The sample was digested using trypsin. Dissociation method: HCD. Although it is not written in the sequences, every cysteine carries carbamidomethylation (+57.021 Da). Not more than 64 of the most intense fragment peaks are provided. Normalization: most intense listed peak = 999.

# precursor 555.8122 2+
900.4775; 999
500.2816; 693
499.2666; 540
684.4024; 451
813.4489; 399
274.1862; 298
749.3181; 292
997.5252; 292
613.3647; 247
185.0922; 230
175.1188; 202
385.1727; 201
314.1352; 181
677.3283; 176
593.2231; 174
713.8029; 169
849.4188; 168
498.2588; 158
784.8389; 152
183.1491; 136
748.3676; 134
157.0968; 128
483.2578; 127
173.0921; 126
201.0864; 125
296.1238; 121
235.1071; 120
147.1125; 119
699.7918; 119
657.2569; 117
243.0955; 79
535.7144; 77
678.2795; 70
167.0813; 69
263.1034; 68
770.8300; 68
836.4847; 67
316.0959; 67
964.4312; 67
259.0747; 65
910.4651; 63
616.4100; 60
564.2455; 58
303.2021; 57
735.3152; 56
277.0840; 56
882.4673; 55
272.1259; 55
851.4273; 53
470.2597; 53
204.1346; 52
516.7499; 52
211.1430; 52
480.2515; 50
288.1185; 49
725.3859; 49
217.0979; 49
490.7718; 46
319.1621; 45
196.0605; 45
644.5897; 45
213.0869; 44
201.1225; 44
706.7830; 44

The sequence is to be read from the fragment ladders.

Neutral mass 1109.610 Da (precursor m/z 555.8122, 2+).

y ions: C-terminus first, starting mass water plus a proton (19.018):
y1 175.1188: +156.1010 = R
y2 274.1862: +99.0674 = V
y4 500.2816: +226.0954 = a gap consistent with E + P
y5 613.3647: +113.0831 = L/I
y6 684.4024: +71.0377 = A
y7 813.4489: +129.0465 = E
y8 900.4775: +87.0286 = S
y9 997.5252: +97.0477 = P
End of the y ladder to MH+: 113.09 = L/I

b ions read from the N-terminal end; the starting point is a proton (1.007):
b2 211.1430: +210.1357 = a gap consistent with L/I + P
b? 498.2588: +287.1158 = a gap consistent with T + W

The steps fix LPSEAL[gap 226.0954]VR, where a mass stands for residues that they leave open. Read L as L or I.

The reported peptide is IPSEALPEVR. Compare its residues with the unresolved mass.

226.0954 Da is PE, whose residues add up to 226.095.
Its calculated mass is 1109.608 Da, and the precursor gives 1109.610.

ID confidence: very strong, 99%
Fragment ions:
157.0968 internal PS-CO
167.0813 internal PS-H2O
173.0921 internal EA-CO
175.1188 y1
183.1491 a2
185.0922 internal PS
201.0864 internal EA
211.1430 b2
274.1862 y2
288.1185 internal SEA
296.1238 internal PSE-H2O
314.1352 internal PSE
385.1727 internal PSEA
470.2597 a5
480.2515 b5-H2O
483.2578 y4-NH3
498.2588 b5
499.2666 y9^2
500.2816 y4
613.3647 y5
684.4024 y6
813.4489 y7
882.4673 y8-H2O
900.4775 y8
997.5252 y9
Looks chimeric with: FDTALNMGDK (2+, m/z 556.26): y1 147.1125, b2 263.1034, y3 319.1621, y5 564.2455, y6 677.3283, y7 748.3676